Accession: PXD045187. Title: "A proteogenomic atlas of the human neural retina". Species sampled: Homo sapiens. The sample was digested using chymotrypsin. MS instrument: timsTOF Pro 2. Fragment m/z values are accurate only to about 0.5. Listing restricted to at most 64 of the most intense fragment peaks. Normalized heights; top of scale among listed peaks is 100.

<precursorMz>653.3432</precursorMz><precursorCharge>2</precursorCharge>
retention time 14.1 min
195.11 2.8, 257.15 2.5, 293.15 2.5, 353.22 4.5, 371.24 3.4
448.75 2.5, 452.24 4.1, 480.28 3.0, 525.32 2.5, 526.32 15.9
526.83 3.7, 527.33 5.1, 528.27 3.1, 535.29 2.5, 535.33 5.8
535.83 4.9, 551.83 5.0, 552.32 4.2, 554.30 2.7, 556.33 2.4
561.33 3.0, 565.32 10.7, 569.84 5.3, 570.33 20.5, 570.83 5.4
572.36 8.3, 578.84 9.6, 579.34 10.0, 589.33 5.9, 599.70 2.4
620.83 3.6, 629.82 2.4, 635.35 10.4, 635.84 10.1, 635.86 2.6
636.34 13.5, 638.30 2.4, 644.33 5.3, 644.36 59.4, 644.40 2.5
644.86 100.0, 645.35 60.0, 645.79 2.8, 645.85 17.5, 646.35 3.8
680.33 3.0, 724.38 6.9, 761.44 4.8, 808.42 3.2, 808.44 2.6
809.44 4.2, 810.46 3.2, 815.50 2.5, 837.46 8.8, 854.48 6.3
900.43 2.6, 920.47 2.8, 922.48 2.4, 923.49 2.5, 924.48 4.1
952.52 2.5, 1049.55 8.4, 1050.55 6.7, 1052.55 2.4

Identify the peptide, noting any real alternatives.
QQLQKDLSKSM
Probability: 0.99
Not ruled out: none

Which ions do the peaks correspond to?
y4 at 452.24, y5 at 565.32, y6 at 680.33, y7 at 808.42, y9 at 1049.55, b2 at 257.15, b7 at 854.48, b10^2 at 578.84, b3-NH3 at 353.22, b4-H2O at 480.28, b6-NH3 at 724.38, b7-NH3 at 837.46, b8-H2O at 923.49, b8-NH3 at 924.48, b9-NH3 at 1052.55, b9-H2O^2 at 526.32, prec-H2O^2 at 644.36, y9 13C at 1050.55

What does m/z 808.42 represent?
The ion y7 gives the peak at m/z 808.42; it corresponds to the last 7 residues (KDLSKSM), charge 1+.

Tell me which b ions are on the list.
b2, b7 and b10.